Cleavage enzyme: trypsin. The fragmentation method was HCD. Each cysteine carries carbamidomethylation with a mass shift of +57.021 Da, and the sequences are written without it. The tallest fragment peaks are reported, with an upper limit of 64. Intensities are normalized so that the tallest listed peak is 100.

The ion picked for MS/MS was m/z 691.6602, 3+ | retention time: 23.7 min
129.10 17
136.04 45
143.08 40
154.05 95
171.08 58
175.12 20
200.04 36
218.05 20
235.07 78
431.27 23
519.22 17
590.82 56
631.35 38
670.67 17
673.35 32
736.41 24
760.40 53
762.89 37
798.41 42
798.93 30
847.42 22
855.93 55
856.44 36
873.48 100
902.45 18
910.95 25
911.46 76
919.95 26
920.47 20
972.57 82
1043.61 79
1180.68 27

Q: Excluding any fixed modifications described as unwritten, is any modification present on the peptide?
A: Yes, it bears oxidation on M2.

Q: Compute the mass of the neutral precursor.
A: The expression (m/z − 1.00728) × 3 evaluates to 2071.959 Da.

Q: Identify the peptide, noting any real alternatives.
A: SM(ox)QDATQDHAVLEAERQK
Confidence: high

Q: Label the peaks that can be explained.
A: 129.10 [y1-H2O+]; 171.08 [b2-CH4SO+]; 235.07 [b2+]; 431.27 [y3+]; 590.82 [y10++]; 631.35 [y5+]; 760.40 [y6+]; 762.89 [y13++]; 798.41 [y14++]; 847.42 [y15-NH3++]; 855.93 [y15++]; 856.44 [y7-NH3+]; 873.48 [y7+]; 910.95 [y16-H2O++]; 919.95 [y16++]

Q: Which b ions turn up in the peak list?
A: b2.

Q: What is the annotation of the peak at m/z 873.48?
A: Ion: y7+. m/z: 873.48. Corresponds to the last 7 residues (LEAERQK), charge 1+.

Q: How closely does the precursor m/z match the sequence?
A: The calculated m/z comes out at 691.6604, for an error of -0.2 ppm.